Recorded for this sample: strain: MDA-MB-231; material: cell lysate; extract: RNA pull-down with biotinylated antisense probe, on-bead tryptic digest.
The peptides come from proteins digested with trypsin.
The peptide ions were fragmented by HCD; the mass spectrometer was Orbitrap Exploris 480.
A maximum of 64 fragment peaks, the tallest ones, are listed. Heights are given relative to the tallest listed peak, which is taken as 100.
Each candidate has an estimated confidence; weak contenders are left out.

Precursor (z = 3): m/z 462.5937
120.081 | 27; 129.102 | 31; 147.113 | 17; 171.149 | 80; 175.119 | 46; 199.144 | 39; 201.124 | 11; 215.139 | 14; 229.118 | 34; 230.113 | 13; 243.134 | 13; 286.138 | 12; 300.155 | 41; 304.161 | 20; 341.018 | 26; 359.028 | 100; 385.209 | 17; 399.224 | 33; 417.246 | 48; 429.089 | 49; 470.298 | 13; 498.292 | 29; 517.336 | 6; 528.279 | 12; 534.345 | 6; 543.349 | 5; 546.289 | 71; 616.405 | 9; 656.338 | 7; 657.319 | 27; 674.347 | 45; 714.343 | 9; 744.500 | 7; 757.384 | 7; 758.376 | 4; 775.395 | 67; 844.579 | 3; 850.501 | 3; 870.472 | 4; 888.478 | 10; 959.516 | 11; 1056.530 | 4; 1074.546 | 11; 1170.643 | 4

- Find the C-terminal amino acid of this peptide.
  Residue: arginine (R).

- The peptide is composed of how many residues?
  Length: 12 residues.

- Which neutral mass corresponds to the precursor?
  1384.759 Da, the result of (m/z minus 1.00728) times 3.

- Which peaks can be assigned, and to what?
  175.12 y1+; 304.16 y2+; 417.25 y3+; 546.29 y4+; 674.35 y5+; 775.40 y6+; 888.48 y7+; 959.52 y8+; 1074.55 y9+; 199.14 b2+; 498.29 b5+; 528.28 y4-H2O+; 656.34 y5-H2O+; 657.32 y5-NH3+; 757.38 y6-H2O+; 870.47 y7-H2O+; 1056.53 y9-H2O+; 171.15 a2+; 470.30 a5+; 201.12 int. LD-CO; 215.14 int. IT; 229.12 int. LD; 230.11 int. TQ; 243.13 int. EL; 300.16 int. LDA; 399.22 int. VLDA

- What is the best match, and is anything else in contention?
  - VVLDAITQELER, 0.99